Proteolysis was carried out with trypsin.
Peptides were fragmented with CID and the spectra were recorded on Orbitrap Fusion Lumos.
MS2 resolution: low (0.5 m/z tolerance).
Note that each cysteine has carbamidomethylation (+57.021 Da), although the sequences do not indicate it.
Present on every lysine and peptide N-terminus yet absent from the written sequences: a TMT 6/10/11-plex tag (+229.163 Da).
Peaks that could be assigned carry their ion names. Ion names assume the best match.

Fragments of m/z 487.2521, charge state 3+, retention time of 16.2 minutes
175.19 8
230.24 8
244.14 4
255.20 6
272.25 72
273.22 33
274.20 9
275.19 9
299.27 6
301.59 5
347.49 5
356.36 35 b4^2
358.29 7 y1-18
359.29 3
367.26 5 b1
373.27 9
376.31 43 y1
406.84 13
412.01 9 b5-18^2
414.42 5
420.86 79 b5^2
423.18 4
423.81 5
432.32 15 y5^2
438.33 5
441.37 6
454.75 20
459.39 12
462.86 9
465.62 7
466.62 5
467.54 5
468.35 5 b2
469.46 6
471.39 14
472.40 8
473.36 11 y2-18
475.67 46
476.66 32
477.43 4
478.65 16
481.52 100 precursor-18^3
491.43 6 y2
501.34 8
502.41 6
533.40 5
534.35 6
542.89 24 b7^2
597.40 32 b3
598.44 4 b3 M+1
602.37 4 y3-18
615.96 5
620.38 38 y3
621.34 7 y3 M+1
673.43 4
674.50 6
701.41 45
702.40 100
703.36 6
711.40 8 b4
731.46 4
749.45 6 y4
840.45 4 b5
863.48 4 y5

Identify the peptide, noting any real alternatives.
HTENEEDK
How sure: firm
Not ruled out: none